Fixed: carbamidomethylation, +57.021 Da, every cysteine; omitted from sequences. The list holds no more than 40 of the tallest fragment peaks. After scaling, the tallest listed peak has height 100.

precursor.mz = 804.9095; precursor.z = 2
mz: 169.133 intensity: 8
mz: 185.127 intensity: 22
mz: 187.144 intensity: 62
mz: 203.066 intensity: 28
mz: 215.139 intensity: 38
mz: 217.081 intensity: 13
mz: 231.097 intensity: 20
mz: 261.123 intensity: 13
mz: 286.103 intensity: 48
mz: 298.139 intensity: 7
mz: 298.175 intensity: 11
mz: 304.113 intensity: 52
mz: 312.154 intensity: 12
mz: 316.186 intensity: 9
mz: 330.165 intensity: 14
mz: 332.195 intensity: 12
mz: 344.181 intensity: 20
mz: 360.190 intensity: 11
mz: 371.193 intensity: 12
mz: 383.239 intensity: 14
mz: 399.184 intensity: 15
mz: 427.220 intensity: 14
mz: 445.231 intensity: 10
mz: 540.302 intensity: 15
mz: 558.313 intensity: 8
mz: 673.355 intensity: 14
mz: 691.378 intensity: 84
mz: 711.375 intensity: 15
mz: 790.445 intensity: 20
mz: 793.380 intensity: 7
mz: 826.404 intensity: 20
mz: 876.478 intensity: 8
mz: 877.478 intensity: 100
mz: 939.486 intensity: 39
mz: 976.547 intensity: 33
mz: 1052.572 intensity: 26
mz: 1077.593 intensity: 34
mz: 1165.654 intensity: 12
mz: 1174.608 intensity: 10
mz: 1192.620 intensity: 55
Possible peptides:
- SDTIDTVSVPYVFR(+10.01) (near certain)
Modified residues: a heavy SILAC label on R14
Mass error: -1.6 ppm
Explained intensity: 70%
From protein: DNA-directed RNA polymerase I subunit RPA2 (POLR1B, Q9H9Y6)
Precursor neutral mass: 1607.804 Da
Annotation: {"877.478": "y7", "691.378": "y5", "187.144": "int(TI-CO)", "1192.620": "y10", "304.113": "b3", "286.103": "b3-H2O", "215.139": "int(TI)", "1077.593": "y9", "976.547": "y8", "203.066": "b2", "185.127": "y1", "790.445": "y6", "399.184": "b4-H2O", "330.165": "int(DTI)", "261.123": "int(PY)", "217.081": "int(DT)", "332.195": "y2", "312.154": "int(DTI-H2O)", "360.190": "int(VPY)", "1174.608": "y10-H2O"}

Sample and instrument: The sample was taken from Homo sapiens. The sample: strain: HEK293T; material: nuclear extract pull-down; extract: mononucleosome pull-down, in-gel digest; bait: H2AK119ub1 mononucleosome and unmodified H2A mononucleosome mixed. Digestion enzyme: trypsin. Recorded with HCD fragmentation (instrument: Q Exactive).